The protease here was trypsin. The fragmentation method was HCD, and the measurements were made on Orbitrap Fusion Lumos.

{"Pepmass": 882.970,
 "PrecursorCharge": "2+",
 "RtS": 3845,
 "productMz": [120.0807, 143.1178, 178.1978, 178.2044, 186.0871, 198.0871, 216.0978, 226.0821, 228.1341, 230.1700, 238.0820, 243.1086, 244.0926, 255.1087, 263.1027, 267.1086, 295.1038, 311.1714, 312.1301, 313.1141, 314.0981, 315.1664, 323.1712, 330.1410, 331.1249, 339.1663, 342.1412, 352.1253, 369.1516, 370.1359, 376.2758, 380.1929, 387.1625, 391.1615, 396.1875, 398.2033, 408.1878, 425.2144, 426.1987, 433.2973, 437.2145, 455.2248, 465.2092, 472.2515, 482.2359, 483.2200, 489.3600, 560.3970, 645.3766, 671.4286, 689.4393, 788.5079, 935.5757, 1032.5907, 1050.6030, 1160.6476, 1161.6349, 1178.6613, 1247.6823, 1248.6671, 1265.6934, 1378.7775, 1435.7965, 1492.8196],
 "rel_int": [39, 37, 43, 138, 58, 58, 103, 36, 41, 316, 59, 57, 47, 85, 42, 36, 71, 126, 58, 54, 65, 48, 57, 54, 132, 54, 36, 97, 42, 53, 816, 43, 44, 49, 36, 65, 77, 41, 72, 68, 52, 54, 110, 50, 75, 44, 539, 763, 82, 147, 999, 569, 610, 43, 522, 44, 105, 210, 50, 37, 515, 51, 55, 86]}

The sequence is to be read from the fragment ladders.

The precursor's neutral mass is 1763.925 Da, given m/z 882.970 and charge 2+.

y ladder, read from the C-terminal end, beginning with water plus a proton (19.018):
y1 376.2758: +357.2580 = K(+229.16)
y2 489.3600: +113.0842 = L/I
y3 560.3970: +71.0370 = A
y4 689.4393: +129.0423 = E
y5 788.5079: +99.0686 = V
y6 935.5757: +147.0678 = F
y7 1050.6030: +115.0273 = D
y8 1178.6613: +128.0583 = Q
y9 1265.6934: +87.0321 = S
y10 1378.7775: +113.0841 = L/I
y11 1435.7965: +57.0190 = G
y12 1492.8196: +57.0231 = G
Last y ion to MH+: 272.11 = a gap, left open

b ladder (N-terminus first), start = proton (1.007):
b(n) 330.1410: +329.1337 = a gap, left open
b(n) 387.1625: +57.0215 = G

So far the sequence reads [272.11]GGLSQDFVEALK(tmt), with masses in place of the unread parts. L = Leu or Ile.

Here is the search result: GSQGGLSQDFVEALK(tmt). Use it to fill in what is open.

272.11 = GSQ (calculated 272.112)
Calculated mass 1763.926 Da; observed 1763.925 Da.

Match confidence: 0.99
Identified fragments:
689.4393,y4
376.2758,y1
560.3970,y3
935.5757,y6
788.5079,y5
489.3600,y2
1050.6030,y7
1265.6934,y9
230.1700,whole tag
1178.6613,y8
671.4286,y4-H2O
331.1249,int. SQD
1161.6349,y8-NH3
216.0978,int. SQ
1492.8196,y12
255.1087,b3-H2O
482.2359,b6-H2O
312.1301,b4-H2O
198.0871,int. SQ-H2O
186.0871,int. QG
243.1086,int. QGG
1435.7965,y11
313.1141,b4-NH3
330.1410,b4
370.1359,b5-NH3
1378.7775,y10
1247.6823,y9-H2O
391.1615,int. QDF
315.1664,int. GGLS
244.0926,int. QD
483.2200,b6-NH3
1160.6476,y8-H2O
387.1625,b5
1032.5907,y7-H2O
263.1027,int. DF
369.1516,b5-H2O
228.1341,int. GGL
120.0807,imm. F
1248.6671,y9-NH3